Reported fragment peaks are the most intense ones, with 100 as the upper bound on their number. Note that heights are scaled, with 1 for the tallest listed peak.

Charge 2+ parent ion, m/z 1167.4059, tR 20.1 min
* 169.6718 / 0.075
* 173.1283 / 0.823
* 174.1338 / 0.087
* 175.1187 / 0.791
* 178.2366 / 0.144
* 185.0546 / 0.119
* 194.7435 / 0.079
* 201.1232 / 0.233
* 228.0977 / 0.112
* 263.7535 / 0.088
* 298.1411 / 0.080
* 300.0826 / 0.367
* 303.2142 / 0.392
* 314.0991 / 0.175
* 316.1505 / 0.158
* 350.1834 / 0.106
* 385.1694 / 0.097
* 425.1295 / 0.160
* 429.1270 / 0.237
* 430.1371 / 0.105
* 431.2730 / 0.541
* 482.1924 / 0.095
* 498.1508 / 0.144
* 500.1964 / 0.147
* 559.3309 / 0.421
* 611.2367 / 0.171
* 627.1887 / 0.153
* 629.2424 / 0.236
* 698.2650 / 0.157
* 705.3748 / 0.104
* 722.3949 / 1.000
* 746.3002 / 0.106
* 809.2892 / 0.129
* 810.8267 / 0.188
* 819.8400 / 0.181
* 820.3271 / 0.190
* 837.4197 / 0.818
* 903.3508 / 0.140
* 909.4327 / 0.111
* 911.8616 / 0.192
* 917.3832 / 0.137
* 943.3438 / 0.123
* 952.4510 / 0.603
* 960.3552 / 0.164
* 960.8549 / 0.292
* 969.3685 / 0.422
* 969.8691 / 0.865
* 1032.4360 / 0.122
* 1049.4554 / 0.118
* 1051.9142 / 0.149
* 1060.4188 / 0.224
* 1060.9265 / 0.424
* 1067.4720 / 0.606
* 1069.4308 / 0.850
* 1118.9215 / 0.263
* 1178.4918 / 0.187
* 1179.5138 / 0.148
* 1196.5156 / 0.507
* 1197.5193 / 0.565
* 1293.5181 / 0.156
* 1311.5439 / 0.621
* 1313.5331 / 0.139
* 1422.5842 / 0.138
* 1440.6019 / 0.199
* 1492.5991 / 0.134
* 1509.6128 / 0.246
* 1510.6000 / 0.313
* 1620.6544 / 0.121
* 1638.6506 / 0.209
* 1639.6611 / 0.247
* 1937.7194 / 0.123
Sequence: SLDS(ph)DES(ph)EDEDDDYQQKR, 99%
Modifications: phosphorylation on S4 and phosphorylation on S7 | Monoisotopic mass: 2332.7894 Da | Precursor mass error: +3.4 ppm | Backbone bonds with an ion: 12 of 17 | Taxon: Mus musculus | Precursor neutral mass: 2332.797 Da
Interpreted peaks: 722.3949 = y5 | 173.1283 = a2 | 837.4197 = y6 | 175.1187 = y1 | 1311.5439 = y10 | 1067.4720 = y8 | 952.4510 = y7 | 1197.5193 = y9 13C | 431.2730 = y3 | 1196.5156 = y9 | 559.3309 = y4 | 303.2142 = y2 | 1639.6611 = y13-H3PO4 13C | 1509.6128 = y12-H3PO4 | 629.2424 = b6-H3PO4 | 201.1232 = b2 | 1638.6506 = y13-H3PO4 | 316.1505 = b3 | 500.1964 = b5-H3PO4 | 1422.5842 = y11-H2O | 1049.4554 = y8-H2O | 705.3748 = y5-NH3 | 385.1694 = b4-H3PO4 | 174.1338 = a2 13C | 298.1411 = b3-H2O

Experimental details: Sample origin: Mus musculus. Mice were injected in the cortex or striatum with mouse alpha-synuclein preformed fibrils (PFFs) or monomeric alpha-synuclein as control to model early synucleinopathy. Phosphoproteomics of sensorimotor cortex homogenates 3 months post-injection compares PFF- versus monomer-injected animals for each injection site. Sample conditions: strain: C57; material: sensorimotor cortex homogenate; treatment: monomeric alpha-synuclein (control); time: 3 months post-injection; extract: phosphopeptide enrichment (PolyMAC). Digestion of the proteins employed trypsin. Setup: Orbitrap Fusion Lumos, HCD.